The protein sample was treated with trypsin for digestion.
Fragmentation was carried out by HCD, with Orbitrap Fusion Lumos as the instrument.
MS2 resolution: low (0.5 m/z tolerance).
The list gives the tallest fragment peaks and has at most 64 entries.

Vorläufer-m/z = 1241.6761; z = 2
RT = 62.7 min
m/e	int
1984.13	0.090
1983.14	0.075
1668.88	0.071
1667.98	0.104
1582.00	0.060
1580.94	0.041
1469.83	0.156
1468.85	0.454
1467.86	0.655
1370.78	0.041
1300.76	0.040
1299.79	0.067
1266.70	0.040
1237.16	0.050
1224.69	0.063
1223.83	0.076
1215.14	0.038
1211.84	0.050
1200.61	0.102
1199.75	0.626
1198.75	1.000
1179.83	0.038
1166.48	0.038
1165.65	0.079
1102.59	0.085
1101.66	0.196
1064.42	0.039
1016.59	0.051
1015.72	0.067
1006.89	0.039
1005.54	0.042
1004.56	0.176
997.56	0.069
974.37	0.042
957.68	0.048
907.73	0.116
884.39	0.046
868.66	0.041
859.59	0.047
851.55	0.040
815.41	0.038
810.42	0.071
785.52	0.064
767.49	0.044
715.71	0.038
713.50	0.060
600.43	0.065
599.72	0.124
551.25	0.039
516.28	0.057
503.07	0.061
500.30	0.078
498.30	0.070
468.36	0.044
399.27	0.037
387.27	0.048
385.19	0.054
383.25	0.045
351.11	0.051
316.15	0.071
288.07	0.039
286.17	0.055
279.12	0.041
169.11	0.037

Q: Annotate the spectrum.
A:
  713.50 y7+
  810.42 y8+ +P
  907.73 y9+ +P
  1004.56 y10+ +P
  1101.66 y11+ +P
  1198.75 y12+ +P
  599.72 y12++
  1299.79 y13+ +T
  1370.78 y14+ +A
  1467.86 y15+ +P
  1580.94 y16+ +L
  1667.98 y17+ +S
  1983.14 y20+ +PAF
  286.17 b3+ +GEV
  399.27 b4+ +L
  500.30 b5+ +T
  815.41 b8+ +PAF
  1015.72 b10+ +SL
  169.11 b2-H2O+
  884.39 b9-H2O+
  997.56 b10-H2O+
  1165.65 b12-H2O+
  1266.70 b13-H2O+
  1005.54 y10+ isotope
  1016.59 b10+ isotope
  1102.59 y11+ isotope
  1166.48 b12-H2O+ isotope
  1199.75 y12+ isotope
  1300.76 y13+ isotope
  1468.85 y15+ isotope
  1668.88 y17+ isotope
  1984.13 y20+ isotope

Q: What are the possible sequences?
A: GEVLTPAFSLPATPPPPPPPAVSSR (very high, 99%)

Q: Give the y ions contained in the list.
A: y7, y8, y9, y10, y11, y12, y13, y14, y15, y16, y17 and y20.

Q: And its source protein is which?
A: Mitochondrial 3' processome subunit 3 (MPSS3, A0A120KVW2), residues 649 to 673.